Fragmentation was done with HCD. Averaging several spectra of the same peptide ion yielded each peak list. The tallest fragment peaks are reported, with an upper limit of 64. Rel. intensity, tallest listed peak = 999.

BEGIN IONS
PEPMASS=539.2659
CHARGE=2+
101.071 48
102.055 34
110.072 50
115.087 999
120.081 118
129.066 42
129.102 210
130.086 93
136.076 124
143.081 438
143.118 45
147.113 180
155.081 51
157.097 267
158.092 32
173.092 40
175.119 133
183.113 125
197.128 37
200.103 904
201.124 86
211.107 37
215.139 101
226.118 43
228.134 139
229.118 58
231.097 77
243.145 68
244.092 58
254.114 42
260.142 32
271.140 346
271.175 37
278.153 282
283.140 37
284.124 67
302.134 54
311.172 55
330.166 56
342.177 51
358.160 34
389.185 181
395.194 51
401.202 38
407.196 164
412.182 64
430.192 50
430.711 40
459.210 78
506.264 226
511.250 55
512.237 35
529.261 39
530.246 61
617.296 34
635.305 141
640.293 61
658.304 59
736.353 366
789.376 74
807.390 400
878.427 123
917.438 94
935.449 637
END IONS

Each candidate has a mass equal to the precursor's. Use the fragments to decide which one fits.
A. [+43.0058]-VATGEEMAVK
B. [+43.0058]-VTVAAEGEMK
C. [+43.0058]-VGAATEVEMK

[+43.0058]-VGAATEVEMK, choice C.

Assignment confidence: very high
Peak labels: int. GA-CO at 101.071 | imm. E at 102.055 | a1+ at 115.087 | int. GA at 129.066 | y1-H2O+ at 129.102 | y1-NH3+ at 130.086 | b1+ at 143.081 | y1+ at 147.113 | int. AT-H2O at 155.081 | int. AT at 173.092 | b2+ at 200.103 | int. EV-CO at 201.124 | int. EV-H2O at 211.107 | int. EV at 229.118 | int. TE at 231.097 | a3+ at 243.145 | y2-H2O+ at 260.142 | b3+ at 271.140 | y2+ at 278.153 | int. ATE-H2O at 284.124 | int. ATE at 302.134 | int. TEV at 330.166 | b4+ at 342.177 | int. EVE at 358.160 | y3-H2O+ at 389.185 | y7-H2O++ at 395.194 | int. ATEV at 401.202 | y3+ at 407.196 | y8-H2O++ at 430.711 | int. TEVE at 459.210 | y4+ at 506.264 | y5-H2O+ at 617.296 | y5+ at 635.305 | y6+ at 736.353 | y7-H2O+ at 789.376 | y7+ at 807.390 | y8+ at 878.427 | y9-H2O+ at 917.438 | y9+ at 935.449